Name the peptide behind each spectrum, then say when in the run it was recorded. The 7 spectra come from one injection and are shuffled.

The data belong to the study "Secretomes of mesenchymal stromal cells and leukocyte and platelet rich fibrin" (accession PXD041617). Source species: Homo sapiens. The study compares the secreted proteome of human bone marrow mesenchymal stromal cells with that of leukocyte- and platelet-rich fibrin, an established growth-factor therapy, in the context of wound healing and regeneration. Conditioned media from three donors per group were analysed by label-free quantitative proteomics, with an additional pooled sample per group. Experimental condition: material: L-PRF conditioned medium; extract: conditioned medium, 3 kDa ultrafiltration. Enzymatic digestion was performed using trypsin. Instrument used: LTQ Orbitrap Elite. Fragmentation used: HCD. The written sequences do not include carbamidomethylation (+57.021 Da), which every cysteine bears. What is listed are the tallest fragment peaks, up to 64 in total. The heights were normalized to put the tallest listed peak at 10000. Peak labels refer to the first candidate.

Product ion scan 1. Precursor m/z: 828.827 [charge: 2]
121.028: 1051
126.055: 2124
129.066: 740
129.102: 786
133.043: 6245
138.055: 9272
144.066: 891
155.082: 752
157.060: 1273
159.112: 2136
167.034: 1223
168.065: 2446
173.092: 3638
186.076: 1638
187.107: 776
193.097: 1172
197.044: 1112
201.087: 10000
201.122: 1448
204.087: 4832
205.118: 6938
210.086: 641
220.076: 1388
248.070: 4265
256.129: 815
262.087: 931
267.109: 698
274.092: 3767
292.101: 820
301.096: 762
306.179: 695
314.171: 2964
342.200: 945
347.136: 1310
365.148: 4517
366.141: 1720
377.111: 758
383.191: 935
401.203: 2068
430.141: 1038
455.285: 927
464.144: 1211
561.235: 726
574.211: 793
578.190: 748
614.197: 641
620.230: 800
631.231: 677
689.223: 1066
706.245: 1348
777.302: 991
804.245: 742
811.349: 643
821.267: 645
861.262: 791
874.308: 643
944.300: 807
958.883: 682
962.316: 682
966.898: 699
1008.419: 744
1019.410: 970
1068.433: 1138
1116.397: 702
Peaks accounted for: 205.118 = y_2, 365.148 = y_3, 201.087 = b_2, 314.171 = b_3, 401.203 = b_4, 561.235 = b_5, 777.302 = b_7, 1019.410 = b_9, 187.107 = y_2-H2O, 347.136 = y_3-H2O, 620.230 = y_6-H2O, 383.191 = b_4-H2O, 173.092 = a_2, 377.111 = int(CTD), 464.144 = int(SCTD), 133.043 = immonium C(cam)
Possible sequences: {"AEISCTDNQDGTCSV": 0.99}
Retention time: 39.9 min

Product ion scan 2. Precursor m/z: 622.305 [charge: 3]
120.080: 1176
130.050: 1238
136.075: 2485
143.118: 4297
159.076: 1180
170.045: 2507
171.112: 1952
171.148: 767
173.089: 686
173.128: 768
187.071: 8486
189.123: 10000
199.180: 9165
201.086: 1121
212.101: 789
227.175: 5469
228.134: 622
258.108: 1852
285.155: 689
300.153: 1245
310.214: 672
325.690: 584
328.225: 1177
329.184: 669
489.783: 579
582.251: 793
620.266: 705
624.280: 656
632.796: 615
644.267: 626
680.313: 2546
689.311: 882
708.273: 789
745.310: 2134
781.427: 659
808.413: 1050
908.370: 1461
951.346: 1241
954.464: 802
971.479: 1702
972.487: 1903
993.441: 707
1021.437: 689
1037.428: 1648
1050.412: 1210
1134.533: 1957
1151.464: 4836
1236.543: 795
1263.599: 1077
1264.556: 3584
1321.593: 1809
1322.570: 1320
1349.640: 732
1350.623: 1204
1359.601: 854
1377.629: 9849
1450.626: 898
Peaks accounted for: 189.123 = y_2, 227.175 = b_2, 328.225 = b_3, 808.413 = b_7, 971.479 = b_8, 1134.533 = b_9, 1263.599 = b_10, 1377.629 = b_12, 689.311 = b_12++, 171.112 = y_2-H2O, 300.153 = y_3-H2O, 310.214 = b_3-H2O, 1359.601 = b_12-H2O, 680.313 = b_12-H2O++, 199.180 = a_2, 1349.640 = a_12, 159.076 = int(EG-CO), 187.071 = int(EG), 201.086 = int(EA), 228.134 = int(GGI), 258.108 = int(GEA), 285.155 = int(GGIG), 136.075 = immonium Y, 972.487 = b_8 isotope
Possible sequences: {"ILTVEDHYYEGGIGEAV": 0.99}
Retention time: 97.3 min

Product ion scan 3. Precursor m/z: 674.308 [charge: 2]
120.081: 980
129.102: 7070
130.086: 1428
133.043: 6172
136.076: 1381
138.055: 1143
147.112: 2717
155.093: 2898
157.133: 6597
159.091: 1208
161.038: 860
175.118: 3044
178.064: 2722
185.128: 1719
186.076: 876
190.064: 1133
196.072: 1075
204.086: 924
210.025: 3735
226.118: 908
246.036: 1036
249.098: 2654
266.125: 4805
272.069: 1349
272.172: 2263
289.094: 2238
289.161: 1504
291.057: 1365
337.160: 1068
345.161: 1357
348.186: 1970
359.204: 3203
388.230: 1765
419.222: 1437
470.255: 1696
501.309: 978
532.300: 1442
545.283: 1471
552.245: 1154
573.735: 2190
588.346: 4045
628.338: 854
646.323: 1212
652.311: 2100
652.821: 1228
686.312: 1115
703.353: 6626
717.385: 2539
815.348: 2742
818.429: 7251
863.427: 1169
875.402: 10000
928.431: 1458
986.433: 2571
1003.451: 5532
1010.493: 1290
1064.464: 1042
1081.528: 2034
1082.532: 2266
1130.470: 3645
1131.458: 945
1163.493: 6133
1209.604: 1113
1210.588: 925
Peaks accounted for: 175.118 = y_1, 272.172 = y_2, 359.204 = y_3, 545.283 = y_4, 646.323 = y_5, 703.353 = y_6, 875.402 = y_8, 1003.451 = y_9, 1163.493 = y_10, 185.128 = b_2, 345.161 = b_3, 986.433 = y_9-NH3, 573.735 = y_10-NH3++, 157.133 = a_2, 133.043 = immonium C(cam), 159.091 = immonium W
Possible sequences: {"AICQGDGTWSPR": 0.99}
Retention time: 37.9 min

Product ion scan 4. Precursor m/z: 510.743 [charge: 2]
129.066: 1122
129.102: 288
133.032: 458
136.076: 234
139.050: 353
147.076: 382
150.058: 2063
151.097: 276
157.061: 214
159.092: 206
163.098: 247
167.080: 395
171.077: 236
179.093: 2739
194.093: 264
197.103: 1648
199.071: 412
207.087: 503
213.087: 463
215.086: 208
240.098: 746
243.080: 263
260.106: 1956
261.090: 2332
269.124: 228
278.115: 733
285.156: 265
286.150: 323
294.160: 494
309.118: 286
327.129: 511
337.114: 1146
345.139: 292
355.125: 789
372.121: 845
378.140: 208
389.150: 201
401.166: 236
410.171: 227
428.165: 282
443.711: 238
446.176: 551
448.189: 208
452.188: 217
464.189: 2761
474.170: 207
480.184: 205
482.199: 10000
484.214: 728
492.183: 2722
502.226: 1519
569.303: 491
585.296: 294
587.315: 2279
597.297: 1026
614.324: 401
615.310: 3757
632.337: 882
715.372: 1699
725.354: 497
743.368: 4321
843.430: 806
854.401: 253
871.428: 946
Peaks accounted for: 150.058 = y_1, 278.115 = y_2, 286.150 = b_2, 502.226 = b_4, 615.310 = b_5, 743.368 = b_6, 871.428 = b_7, 260.106 = y_2-H2O, 261.090 = y_2-NH3, 389.150 = y_3-NH3, 269.124 = b_2-NH3, 484.214 = b_4-H2O, 597.297 = b_5-H2O, 725.354 = b_6-H2O, 854.401 = b_7-NH3, 587.315 = a_5, 715.372 = a_6, 843.430 = a_7
Possible sequences: {"ERESLQQM": 0.99}
Retention time: 27.7 min

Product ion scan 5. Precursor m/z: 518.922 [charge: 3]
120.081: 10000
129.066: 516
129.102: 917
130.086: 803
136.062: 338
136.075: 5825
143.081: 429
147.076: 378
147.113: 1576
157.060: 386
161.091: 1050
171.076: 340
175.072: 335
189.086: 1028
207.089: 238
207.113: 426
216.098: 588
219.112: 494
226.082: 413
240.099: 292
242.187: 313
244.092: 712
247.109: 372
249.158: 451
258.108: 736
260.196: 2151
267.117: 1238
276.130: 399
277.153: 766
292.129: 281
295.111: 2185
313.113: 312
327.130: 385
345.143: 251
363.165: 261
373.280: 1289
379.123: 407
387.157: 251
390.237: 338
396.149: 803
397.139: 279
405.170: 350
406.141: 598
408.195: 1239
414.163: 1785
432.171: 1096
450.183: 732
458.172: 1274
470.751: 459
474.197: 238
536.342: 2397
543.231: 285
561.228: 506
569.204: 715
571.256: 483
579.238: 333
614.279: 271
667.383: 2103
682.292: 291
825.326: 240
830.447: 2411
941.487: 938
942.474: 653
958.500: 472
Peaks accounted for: 147.113 = y_1, 260.196 = y_2, 373.280 = y_3, 536.342 = y_4, 667.383 = y_5, 830.447 = y_6, 958.500 = y_7, 189.086 = b_2, 450.183 = b_5, 129.102 = y_1-H2O, 130.086 = y_1-NH3, 242.187 = y_2-H2O, 941.487 = y_7-NH3, 171.076 = b_2-H2O, 258.108 = b_3-H2O, 345.143 = b_4-H2O, 432.171 = b_5-H2O, 579.238 = b_6-H2O, 161.091 = a_2, 147.076 = int(SS-CO), 157.060 = int(SS-H2O), 175.072 = int(SS), 249.158 = int(YL-CO), 267.117 = int(YM-CO), 277.153 = int(YL), 292.129 = int(QY), 295.111 = int(YM), 363.165 = int(SFQ), 390.237 = int(YLL), 408.195 = int(MYL), 458.172 = int(YMY), 571.256 = int(YMYL), 120.081 = immonium F, 136.075 = immonium Y
Possible sequences: {"TSSSSFQYMYLLK": 0.99}
Retention time: 104.3 min

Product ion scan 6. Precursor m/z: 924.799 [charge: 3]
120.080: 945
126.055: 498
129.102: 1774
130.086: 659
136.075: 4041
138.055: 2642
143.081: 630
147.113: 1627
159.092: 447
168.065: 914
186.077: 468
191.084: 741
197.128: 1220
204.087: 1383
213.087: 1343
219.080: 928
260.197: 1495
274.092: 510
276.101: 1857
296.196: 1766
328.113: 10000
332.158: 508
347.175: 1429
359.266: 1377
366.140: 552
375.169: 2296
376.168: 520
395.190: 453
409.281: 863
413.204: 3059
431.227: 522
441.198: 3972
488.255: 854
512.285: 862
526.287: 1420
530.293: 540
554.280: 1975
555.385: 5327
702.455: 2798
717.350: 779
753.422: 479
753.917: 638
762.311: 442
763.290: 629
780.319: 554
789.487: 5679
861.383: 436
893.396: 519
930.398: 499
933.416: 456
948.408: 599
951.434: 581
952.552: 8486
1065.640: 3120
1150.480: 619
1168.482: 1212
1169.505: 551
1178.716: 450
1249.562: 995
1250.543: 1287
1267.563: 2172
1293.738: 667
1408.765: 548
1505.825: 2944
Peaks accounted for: 147.113 = y_1, 260.197 = y_2, 359.266 = y_3, 555.385 = y_5, 702.455 = y_6, 789.487 = y_7, 952.552 = y_8, 1065.640 = y_9, 1178.716 = y_10, 1293.738 = y_11, 1408.765 = y_12, 1505.825 = y_13, 753.422 = y_13++, 219.080 = b_2, 276.101 = b_3, 375.169 = b_4, 488.255 = b_5, 861.383 = b_9, 948.408 = b_10, 1168.482 = b_12, 1267.563 = b_13, 129.102 = y_1-H2O, 130.086 = y_1-NH3, 930.398 = b_10-H2O, 1150.480 = b_12-H2O, 1249.562 = b_13-H2O, 1250.543 = b_13-NH3, 191.084 = a_2, 347.175 = a_4, 197.128 = int(VP), 213.087 = int(PD), 296.196 = int(PVV), 328.113 = int(PDD), 332.158 = int(SFP), 409.281 = int(PVVI), 431.227 = int(SFPV), 441.198 = int(PDDL), 554.280 = int(PDDLL), 717.350 = int(PDDLLY), 120.080 = immonium F, 136.075 = immonium Y, 753.917 = y_13++ isotope
Possible sequences: {"SMGVISDGNSYGVPDDLLYSFPVVIK": 0.99}
Retention time: 159.0 min

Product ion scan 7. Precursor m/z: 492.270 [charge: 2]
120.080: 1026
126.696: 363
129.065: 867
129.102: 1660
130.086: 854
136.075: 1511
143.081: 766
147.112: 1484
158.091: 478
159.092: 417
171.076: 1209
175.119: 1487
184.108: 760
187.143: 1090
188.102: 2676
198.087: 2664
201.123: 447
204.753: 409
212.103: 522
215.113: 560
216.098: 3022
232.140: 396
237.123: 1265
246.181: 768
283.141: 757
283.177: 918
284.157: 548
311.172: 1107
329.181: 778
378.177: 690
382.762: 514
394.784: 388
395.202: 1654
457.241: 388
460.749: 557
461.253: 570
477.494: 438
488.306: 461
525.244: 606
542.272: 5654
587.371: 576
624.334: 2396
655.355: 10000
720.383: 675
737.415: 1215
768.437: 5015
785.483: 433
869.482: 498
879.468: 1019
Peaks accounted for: 175.119 = y_1, 232.140 = y_2, 395.202 = y_3, 542.272 = y_4, 655.355 = y_5, 768.437 = y_6, 869.482 = y_7, 216.098 = b_2, 329.181 = b_3, 158.091 = y_1-NH3, 215.113 = y_2-NH3, 378.177 = y_3-NH3, 525.244 = y_4-NH3, 198.087 = b_2-H2O, 311.172 = b_3-H2O, 188.102 = a_2, 120.080 = immonium F, 136.075 = immonium Y
Possible sequences: {"NTILFYGR": 0.99}
Retention time: 65.5 min